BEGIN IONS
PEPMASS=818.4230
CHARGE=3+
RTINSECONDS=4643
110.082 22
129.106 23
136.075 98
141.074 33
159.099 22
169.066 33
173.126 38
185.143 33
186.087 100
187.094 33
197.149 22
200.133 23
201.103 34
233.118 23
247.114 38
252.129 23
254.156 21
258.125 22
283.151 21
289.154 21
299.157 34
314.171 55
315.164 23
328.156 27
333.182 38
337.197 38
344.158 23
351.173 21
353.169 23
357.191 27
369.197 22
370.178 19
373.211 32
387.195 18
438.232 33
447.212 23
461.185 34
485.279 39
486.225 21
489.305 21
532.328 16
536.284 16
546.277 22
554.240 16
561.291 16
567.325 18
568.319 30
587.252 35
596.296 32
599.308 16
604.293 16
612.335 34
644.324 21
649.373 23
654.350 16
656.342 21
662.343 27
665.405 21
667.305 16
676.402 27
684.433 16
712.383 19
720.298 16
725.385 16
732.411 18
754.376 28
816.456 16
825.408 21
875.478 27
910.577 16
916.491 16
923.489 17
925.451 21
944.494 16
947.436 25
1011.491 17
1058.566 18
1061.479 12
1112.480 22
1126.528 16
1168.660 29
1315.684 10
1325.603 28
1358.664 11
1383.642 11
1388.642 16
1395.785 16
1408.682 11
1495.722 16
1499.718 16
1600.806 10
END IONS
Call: ANIAEILKQEGYIANYTVEDAK (high)
PTMs: none
Formula: C109H173N27O37
Calculated monoisotopic mass: 2452.2486 Da
Intensity explained: 17%
Protein: Small ribosomal subunit protein uS8 (rpsH, Q8NSX8)
Position in protein: 34-55
Measured neutral mass: 2452.247 Da
Residues the ladder does not order: A1-N2, I3-I6, L7-N15, V18-E19, D20-K22
What each peak is: 136.075 Y immonium, 186.087 b(2), 315.164 y(3)-H2O, 333.182 y(3), 561.291 y(5), 612.335 b(6), 644.324 y(6)-H2O, 662.343 y(6), 825.408 y(7)

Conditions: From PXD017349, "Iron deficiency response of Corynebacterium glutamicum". This one is from Corynebacterium glutamicum ATCC 13032. The sample: strain: ATCC 13032; genotype: wild type; material: cells; medium: glucose minimal medium; time: late exponential phase; treatment: regular iron; dose: 36 µM iron. Digestion protease: trypsin. The instrument in this experiment was TripleTOF 6600.